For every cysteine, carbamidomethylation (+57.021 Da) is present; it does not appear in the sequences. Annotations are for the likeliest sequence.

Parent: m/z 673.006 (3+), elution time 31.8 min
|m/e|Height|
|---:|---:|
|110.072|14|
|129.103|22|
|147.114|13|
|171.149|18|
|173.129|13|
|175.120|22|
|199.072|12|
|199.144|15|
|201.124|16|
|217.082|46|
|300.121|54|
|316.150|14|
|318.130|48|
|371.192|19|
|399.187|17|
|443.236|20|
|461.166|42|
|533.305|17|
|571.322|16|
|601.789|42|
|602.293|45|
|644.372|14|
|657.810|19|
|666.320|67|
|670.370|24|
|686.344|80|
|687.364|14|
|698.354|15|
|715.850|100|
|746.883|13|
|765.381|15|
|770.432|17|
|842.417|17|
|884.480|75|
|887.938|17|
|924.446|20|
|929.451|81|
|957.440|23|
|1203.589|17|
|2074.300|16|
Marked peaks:
| m/z | ion |
|---|---|
| 110.072 | imm(H) |
| 175.120 | y1 |
| 300.121 | int(TDT-H2O) |
| 316.150 | int(DTV) |
| 318.130 | int(TDT) |
| 533.305 | y5 |
| 601.789 | y12 2+ |
| 602.293 | y12 2+ isotope |
| 657.810 | y13-NH3 2+ |
| 666.320 | y13 2+ |
| 670.370 | y6 |
| 715.850 | y14 2+ |
| 765.381 | y15 2+ |
| 842.417 | y8 |
| 929.451 | y9 |
Best candidate: [Acetyl]-KTDTVVESSVSGDHSGTLR
Est. probability: 85%
Alternative assignments: none
Share of listed intensity explained: 50%
Backbone bonds with an ion: 9 of 18
Stretches of unproven order: K1-T4, S8-V10, G12-D13, S15-L18

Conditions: Source species: Homo sapiens. Cleaved with trypsin. Note that fragmentation was by HCD.